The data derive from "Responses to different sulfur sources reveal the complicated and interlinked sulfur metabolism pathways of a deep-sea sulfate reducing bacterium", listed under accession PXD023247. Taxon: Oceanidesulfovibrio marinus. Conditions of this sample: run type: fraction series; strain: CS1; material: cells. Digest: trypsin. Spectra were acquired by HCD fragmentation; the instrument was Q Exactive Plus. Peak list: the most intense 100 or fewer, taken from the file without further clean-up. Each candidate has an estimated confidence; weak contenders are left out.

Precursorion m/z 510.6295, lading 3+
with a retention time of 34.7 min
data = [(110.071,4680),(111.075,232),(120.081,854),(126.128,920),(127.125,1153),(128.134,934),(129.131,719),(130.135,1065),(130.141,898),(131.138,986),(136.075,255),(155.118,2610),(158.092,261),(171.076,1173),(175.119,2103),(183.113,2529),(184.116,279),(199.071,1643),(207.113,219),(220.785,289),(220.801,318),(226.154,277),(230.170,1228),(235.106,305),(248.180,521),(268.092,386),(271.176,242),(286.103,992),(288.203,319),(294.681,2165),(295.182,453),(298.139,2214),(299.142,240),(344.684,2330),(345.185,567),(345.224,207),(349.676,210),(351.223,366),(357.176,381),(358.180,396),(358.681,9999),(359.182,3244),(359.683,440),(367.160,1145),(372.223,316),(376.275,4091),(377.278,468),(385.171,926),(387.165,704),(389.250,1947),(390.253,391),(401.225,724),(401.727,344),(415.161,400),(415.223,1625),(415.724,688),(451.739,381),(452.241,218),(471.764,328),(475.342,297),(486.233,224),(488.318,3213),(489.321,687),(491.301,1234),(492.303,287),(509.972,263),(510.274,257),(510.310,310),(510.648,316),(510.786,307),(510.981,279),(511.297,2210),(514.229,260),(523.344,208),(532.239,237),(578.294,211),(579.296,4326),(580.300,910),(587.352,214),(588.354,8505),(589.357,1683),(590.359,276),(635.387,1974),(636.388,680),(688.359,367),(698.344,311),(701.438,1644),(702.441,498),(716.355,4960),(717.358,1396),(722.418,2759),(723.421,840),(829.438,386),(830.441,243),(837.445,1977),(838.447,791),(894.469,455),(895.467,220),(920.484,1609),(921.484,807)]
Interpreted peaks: 376.275 (y1 +K[+229.1629]), 491.301 (y2 +D), 588.354 (y3 +P), 294.681 (y3(2+)), 701.438 (y4 +L), 351.223 (y4(2+)), 579.296 (b3 +[+229.1629]-FSD), 716.355 (b4 +H), 358.681 (b4(2+)), 829.438 (b5 +I), 415.223 (b5(2+)), 471.764 (b6(2+) +L), 698.344 (b4-H2O), 349.676 (b4-H2O(2+)), 688.359 (a4), 110.071 (immonium H), 120.081 (immonium F), 230.170 (intact tag), 126.128 (reporter ion), 127.125 (reporter ion), 128.134 (reporter ion), 129.131 (reporter ion), 130.135 (reporter ion), 130.141 (reporter ion), 131.138 (reporter ion), 111.075 (immonium H isotope), 295.182 (y3(2+) isotope), 359.182 (b4(2+) isotope), 359.683 (b4(2+) 2nd isotope), 377.278 (y1 isotope), 415.724 (b5(2+) isotope), 492.303 (y2 isotope), 580.300 (b3 isotope), 589.357 (y3 isotope), 590.359 (y3 2nd isotope), 702.441 (y4 isotope), 717.358 (b4 isotope), 830.441 (b5 isotope)
Proposed peptide: [+229.1629]-FSDHILPDK[+229.1629] (prob. 99%)
PTMs: a TMT 6/10/11-plex tag on the N-terminus and a TMT 6/10/11-plex tag on K9
Molecular formula: C65[13C]8H114N14[15N]2O19
Calculated monoisotopic mass: 1528.8655 Da
Matched intensity: 56%
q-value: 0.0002
Source protein: Carbohydrate kinase family protein (DQK91_09390, A0A6P1ZHZ5)
Residues: 21-29
Order not fixed by the main ion series: F1-D3